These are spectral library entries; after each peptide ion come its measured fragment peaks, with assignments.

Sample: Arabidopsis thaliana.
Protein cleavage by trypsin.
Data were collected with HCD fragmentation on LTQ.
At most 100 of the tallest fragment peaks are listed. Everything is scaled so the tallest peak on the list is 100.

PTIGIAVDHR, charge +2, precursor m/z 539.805
101.071	4	?
102.055	2	?
110.071	3	Imm-H
115.051	2	?
115.086	3	?
116.034	3	?
120.081	8	?
129.102	3	?
130.065	2	?
132.076	8	?
133.061	100	?
136.076	18	?
141.102	2	?
143.081	5	?
143.117	2	?
147.101	3	?
156.076	2	?
157.133	2	?
159.113	5	?
170.060	2	?
171.113	13	a2
173.128	3	?
174.055	6	?
175.119	8	y1
181.097	12	b2-H2O
183.112	2	?
185.128	2	?
186.087	2	?
186.123	2	?
187.052	2	?
187.071	20	?
187.144	4	?
191.082	2	?
197.128	3	?
199.107	18	b2
201.122	2	?
202.050	5	?
204.098	25	?
214.118	2	?
215.138	5	?
221.829	2	?
230.113	2	?
232.140	2	?
235.143	17	?
243.133	3	?
258.108	2	?
259.093	3	?
263.139	9	?
275.133	4	?
287.137	3	?
290.112	3	?
294.178	4	b3-H2O
300.061	2	?
301.058	2	?
303.683	2	?
304.165	10	?
312.177	34	y2
315.130	2	?
324.118	3	?
326.171	2	?
332.159	9	?
342.128	7	?
351.203	2	b4-H2O
360.140	5	?
361.148	5	?
369.212	6	b4
372.176	2	?
377.181	3	?
379.206	3	?
389.181	2	?
409.205	2	?
415.201	2	?
418.034	2	?
427.213	4	?
439.157	2	?
440.753	3	y8^2+
454.301	2	?
455.212	5	?
461.201	6	?
473.225	2	?
526.266	4	?
544.245	2	?
575.277	2	?
590.244	5	?
597.310	13	y5
616.258	2	?
624.236	4	?
625.225	3	?
642.245	9	?
650.268	3	?
667.299	5	?
668.280	2	?
673.282	10	?
691.292	8	?
710.394	4	y6
711.387	2	?
767.414	20	y7
786.366	5	?
880.499	11	y8
981.539	6	y9
Conf.: 0.99

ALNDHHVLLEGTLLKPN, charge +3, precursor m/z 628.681
101.071	13	?
102.055	13	Imm-E
110.071	17	Imm-H
120.081	100	?
129.102	78	?
130.086	12	?
136.075	44	?
143.118	12	?
147.112	27	?
155.081	7	?
157.097	9	?
157.133	36	a2
159.076	7	?
159.091	8	?
159.112	38	?
171.112	25	?
173.128	15	?
175.119	15	?
183.112	11	?
183.149	8	?
185.091	9	?
185.128	16	b2
185.164	8	?
187.107	13	?
197.128	14	?
199.107	8	?
199.180	26	?
200.139	26	?
201.123	25	?
204.134	22	?
211.143	7	?
213.087	8	y2-NH3
215.139	29	?
217.080	12	?
223.107	8	?
226.117	11	?
227.175	14	?
228.134	18	?
229.116	13	?
230.113	68	y2
235.107	9	?
242.186	20	?
243.133	16	?
251.101	7	?
251.148	7	?
254.149	14	internal GTL-H2O
256.164	11	?
263.138	23	?
267.148	57	?
272.158	15	internal GTL
273.134	9	?
295.143	39	?
299.137	12	?
300.154	7	internal LEG
301.126	23	?
329.182	11	?
358.211	21	y3
380.198	18	?
382.175	11	?
383.190	11	?
385.202	19	?
394.195	29	b7^2+
401.211	10	?
414.213	9	?
436.739	17	?
437.742	32	?
450.737	39	b8^2+
471.295	15	y4
472.243	7	?
480.219	7	internal LNDH
481.260	11	?
486.295	7	?
496.276	10	?
497.250	20	?
498.232	7	?
502.249	8	?
507.282	13	b9^2+
515.257	8	?
571.801	9	b10^2+
584.380	9	y5
641.829	13	b12-H2O^2+
649.365	13	?
657.351	15	?
669.405	8	?
678.808	9	?
679.322	8	?
688.314	27	b6
735.359	9	?
742.454	11	y7
760.395	7	?
777.398	13	?
787.384	28	b7
829.432	7	?
871.493	9	y8
874.476	28	?
900.467	19	b8
958.460	10	?
961.508	23	?
1003.483	7	?
1029.532	13	?
Conf.: 0.99